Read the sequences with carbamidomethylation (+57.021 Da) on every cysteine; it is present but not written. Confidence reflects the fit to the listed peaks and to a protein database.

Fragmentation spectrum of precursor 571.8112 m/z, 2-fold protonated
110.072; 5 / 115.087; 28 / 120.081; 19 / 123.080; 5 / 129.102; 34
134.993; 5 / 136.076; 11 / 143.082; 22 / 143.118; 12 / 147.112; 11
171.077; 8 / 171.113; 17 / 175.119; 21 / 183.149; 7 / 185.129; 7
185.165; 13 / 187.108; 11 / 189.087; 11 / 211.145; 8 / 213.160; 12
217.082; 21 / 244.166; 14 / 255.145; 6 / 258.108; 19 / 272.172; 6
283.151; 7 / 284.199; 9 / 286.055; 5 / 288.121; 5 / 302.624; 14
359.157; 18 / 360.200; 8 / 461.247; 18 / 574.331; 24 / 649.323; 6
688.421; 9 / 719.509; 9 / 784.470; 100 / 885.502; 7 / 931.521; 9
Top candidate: AADTPLLTGQR [confident]
Modified residues: none
Formula: C48H83N15O17
Precursor mass error: -1.1 ppm
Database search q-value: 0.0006
Measured neutral mass: 1141.608 Da
Peptide ends: one end was not made by the enzyme
Annotation:
m/z 115.087: a2
m/z 143.082: b2
m/z 175.119: y1
m/z 183.149: int. PL-CO
m/z 189.087: int. DT-CO
m/z 211.145: int. PL
m/z 217.082: int. DT
m/z 258.108: b3
m/z 288.121: int. ADT
m/z 359.157: b4
m/z 360.200: y3
m/z 461.247: y4
m/z 574.331: y5
m/z 784.470: y7

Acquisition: Sample species: Brachypodium distachyon. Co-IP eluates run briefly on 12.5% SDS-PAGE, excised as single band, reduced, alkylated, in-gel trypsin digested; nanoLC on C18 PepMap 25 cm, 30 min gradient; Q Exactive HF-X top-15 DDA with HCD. Sample conditions: material: leaf; health: healthy; extract: co-immunoprecipitation eluate, in-gel trypsin digest. Digested with trypsin. Fragments with a clear isotope pattern were recalculated as singly charged ions.